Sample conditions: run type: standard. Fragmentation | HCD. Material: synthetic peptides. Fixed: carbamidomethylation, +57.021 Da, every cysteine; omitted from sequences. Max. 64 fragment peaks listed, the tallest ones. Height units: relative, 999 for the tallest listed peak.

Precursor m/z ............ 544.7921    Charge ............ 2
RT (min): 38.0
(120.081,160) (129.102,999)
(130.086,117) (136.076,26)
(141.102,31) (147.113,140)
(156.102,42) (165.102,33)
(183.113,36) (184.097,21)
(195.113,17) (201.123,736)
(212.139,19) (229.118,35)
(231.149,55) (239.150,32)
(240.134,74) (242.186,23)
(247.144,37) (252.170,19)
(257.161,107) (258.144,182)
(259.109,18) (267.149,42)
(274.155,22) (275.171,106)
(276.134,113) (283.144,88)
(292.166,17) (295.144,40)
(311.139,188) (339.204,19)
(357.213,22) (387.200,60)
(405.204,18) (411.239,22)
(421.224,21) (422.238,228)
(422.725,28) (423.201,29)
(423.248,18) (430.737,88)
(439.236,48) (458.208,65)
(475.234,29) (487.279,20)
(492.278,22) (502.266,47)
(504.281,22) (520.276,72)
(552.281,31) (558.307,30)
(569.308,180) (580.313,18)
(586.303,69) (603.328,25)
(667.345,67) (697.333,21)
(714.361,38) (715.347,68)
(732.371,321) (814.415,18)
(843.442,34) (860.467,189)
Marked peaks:
120.081  imm F
129.102  y1-H2O
130.086  y1-NH3
136.076  imm Y
147.113  y1
201.123  a2
229.118  b2
242.186  int(IK)
257.161  y2-H2O
258.144  y2-NH3
267.149  int(FF-CO)
275.171  y2
276.134  int(FQ)
283.144  int(YF-CO)
292.166  int(KY)
295.144  int(FF)
311.139  int(YF)
339.204  b3-H2O
357.213  b3
422.238  y3
423.201  int(FFQ)
430.737  y6++
439.236  int(KYF)
458.208  int(YFF)
487.279  y7++
492.278  a4
502.266  b4-H2O
520.276  b4
552.281  y4-NH3
569.308  y4
586.303  int(KYFF)
667.345  b5
715.347  y5-NH3
732.371  y5
814.415  b6
843.442  y6-NH3
860.467  y6
Candidate: DIKYFFQK
Assignment confidence: 0.99
Modified residues: none
Elemental formula: C54H77N11O13
Theoretical neutral mass: 1087.5702 Da
Error: -0.5 ppm
Neutral mass: 1087.570 Da
Stretches of unproven order: none